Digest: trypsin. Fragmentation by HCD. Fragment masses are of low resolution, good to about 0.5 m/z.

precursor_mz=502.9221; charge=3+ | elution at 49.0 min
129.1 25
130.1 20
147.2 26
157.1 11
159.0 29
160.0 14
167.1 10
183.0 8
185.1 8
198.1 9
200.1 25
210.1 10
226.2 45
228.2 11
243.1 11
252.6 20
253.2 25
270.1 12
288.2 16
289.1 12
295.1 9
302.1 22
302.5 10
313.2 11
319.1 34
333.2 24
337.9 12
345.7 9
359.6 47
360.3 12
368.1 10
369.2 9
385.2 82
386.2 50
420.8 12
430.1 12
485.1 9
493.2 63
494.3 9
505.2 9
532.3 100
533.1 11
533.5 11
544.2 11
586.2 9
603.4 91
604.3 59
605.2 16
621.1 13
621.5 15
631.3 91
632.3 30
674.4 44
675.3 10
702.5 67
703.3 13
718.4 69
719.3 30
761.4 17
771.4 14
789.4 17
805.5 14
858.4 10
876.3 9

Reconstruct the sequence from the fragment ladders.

The precursor ion at m/z 502.9221 carries charge 3+, so its neutral mass is 1505.744 Da.

We read the y series from the C-terminus, starting from water plus a proton (19.018):
y1 147.2: +128.2 = K/Q
y2 333.2: +186.0 = W
y3 493.2: +160.0 = C(+57.02)
y4 621.1: +127.9 = K/Q
y5 718.4: +97.3 = P
From the final y ion to the whole peptide (MH+): 788.4 = residues not identified by this step

b series (read from the N-terminus; start 1.007, a proton):
b(n) 385.2: +384.2 = residues not identified by this step
b(n) 532.3: +147.1 = F
b(n) 631.3: +99.0 = V
b(n) 702.5: +71.2 = A
b(n) 789.4: +86.9 = S

That gives <gap 384.2>FVASP(K/Q)C[Carbamidomethyl]W(K/Q); these steps do not settle the rest.

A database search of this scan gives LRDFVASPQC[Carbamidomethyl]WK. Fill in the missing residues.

LRD weighs 384.212, for the gap of 384.2.
Whole peptide: calculated 1505.745 Da, measured 1505.744.

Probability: 0.99
Fragment assignments:
- 129.1: y1-H2O
- 147.2: y1
- 159.0: immonium W
- 167.1: y2(2+)
- 253.2: b2-NH3
- 333.2: y2
- 359.6: y5(2+)
- 385.2: b3
- 493.2: y3
- 494.3: y3 13C
- 532.3: b4
- 533.1: b4 13C
- 603.4: a5 or y4-H2O
- 621.1: y4
- 631.3: b5
- 632.3: b5 13C
- 702.5: b6
- 703.3: b6 13C
- 718.4: y5
- 719.3: y5 13C
- 771.4: b7-H2O
- 789.4: b7